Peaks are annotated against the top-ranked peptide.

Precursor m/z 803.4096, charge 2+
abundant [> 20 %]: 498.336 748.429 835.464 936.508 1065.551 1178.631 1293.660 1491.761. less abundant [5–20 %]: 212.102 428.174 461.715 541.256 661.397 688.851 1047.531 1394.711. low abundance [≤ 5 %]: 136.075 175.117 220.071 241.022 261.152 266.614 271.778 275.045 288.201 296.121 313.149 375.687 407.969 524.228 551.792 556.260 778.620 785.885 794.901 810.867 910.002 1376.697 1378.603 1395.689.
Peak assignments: 175.117 [y1], 288.201 [y2], 498.336 [y4], 661.397 [y5], 748.429 [y6], 835.464 [y7], 936.508 [y8], 1065.551 [y9], 1178.631 [y10], 1293.660 [y11], 1394.711 [y12], 1491.761 [y13], 212.102 [b2], 313.149 [b3], 428.174 [b4], 541.256 [b5], 1047.531 [y9-H2O], 1376.697 [y12-H2O], 688.851 [y12-H2O^2], 296.121 [b3-NH3], 524.228 [b5-NH3], 556.260 [int. PTDLE], 136.075 [imm(Y)]
Top candidate: NPTDLETSSYPILR
Probability correct: 0.99
Modified residues: none; Precursor mass error: +0.0 ppm; Explained intensity: 90%

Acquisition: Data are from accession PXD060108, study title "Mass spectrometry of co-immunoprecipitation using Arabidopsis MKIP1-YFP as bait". Taxonomy: Arabidopsis thaliana. Soluble leaf proteins immunoprecipitated with anti-YFP µMACS beads; TCA precipitation, microwave trypsin digestion, optional Phoenix cleanup; nanoAcquity C18 90-min gradient, Q Exactive DDA top12 HCD; MaxQuant. Conditions of this sample: strain: Col-0; extract: anti-YFP co-immunoprecipitate. Protease for the digest: trypsin. Mass spectrometer used: Q Exactive. Fragments with a clear isotope pattern were recalculated as singly charged ions.